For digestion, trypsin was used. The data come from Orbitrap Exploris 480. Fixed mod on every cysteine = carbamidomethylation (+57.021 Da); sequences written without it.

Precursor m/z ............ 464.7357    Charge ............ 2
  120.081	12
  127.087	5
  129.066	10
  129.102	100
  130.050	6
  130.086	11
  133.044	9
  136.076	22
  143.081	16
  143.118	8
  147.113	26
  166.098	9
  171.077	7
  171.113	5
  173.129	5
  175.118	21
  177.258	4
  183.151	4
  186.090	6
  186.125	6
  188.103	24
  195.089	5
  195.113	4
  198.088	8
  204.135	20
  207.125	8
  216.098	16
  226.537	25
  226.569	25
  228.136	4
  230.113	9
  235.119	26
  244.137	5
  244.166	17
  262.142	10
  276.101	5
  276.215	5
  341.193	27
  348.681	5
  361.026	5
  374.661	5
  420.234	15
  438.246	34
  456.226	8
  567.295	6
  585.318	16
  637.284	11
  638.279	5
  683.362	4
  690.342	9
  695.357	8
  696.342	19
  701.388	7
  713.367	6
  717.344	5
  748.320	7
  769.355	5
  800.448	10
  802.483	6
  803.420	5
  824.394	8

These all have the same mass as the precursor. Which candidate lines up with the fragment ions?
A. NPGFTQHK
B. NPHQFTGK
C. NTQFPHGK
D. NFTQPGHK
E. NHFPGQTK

The answer is C. Ion matches (b and y): 1 for A, 2 for B, 7 for C, 3 for D and 1 for E.

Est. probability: 99%
What each peak is: {"120.08": "immonium F", "129.10": "y1-H2O+", "130.09": "y1-NH3+", "147.11": "y1+", "186.13": "y2-H2O+", "188.10": "a2+", "198.09": "b2-H2O+", "204.14": "y2+", "216.10": "b2+", "341.19": "y3+", "348.68": "y6-NH3++", "420.23": "y4-H2O+", "438.25": "y4+", "456.23": "prec-NH3++", "585.32": "y5+", "696.34": "y6-NH3+", "713.37": "y6+"}